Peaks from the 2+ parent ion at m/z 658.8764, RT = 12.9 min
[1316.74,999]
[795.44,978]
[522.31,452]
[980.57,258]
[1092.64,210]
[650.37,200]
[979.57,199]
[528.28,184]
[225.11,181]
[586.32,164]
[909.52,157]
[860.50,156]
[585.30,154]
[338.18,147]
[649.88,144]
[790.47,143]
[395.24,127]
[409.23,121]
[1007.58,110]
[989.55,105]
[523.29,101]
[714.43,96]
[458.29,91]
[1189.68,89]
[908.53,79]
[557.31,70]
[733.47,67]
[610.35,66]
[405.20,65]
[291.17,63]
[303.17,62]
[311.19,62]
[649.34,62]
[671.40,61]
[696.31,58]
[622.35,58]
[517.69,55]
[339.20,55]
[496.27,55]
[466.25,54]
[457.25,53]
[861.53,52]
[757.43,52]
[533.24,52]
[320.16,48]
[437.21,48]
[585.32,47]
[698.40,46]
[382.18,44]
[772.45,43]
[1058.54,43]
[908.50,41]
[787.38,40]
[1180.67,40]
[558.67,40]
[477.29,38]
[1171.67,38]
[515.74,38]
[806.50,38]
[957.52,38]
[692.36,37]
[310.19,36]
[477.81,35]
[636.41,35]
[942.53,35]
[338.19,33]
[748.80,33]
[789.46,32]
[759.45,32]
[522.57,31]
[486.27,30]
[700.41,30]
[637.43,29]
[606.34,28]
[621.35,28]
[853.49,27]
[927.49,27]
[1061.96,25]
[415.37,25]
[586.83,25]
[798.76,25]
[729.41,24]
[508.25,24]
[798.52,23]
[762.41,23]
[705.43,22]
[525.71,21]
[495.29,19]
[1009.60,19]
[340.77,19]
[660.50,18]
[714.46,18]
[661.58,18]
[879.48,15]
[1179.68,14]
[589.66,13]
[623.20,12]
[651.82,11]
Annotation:
310.19,a3
338.18,b3
339.20,int(PLGA)
395.24,b8²⁺
409.23,b4
457.25,y3
486.27,int(PLGAF)
495.29,b10-H2O²⁺
522.31,b5
528.28,y4
585.30,y5
649.34,int(PLGAFY)
649.88,precursor-H2O²⁺
650.37,precursor-NH3²⁺
698.40,y6
714.43,b7-H2O
789.46,b8
795.44,y7
860.50,b9
908.53,y8
979.57,y9
989.55,b10-H2O
1007.58,b10
1092.64,y10
1179.68,y11
1316.74,precursor
Assignment: HSIAIPLGAFYK (99%)
Mods: none
Elemental formula: C64H97N15O15
Precursor error: +7.1 ppm
Cleavages seen: 10 of 11
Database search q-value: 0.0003
Residues whose order the peaks leave open: Y11-K12

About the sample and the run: Protein cleavage by trypsin.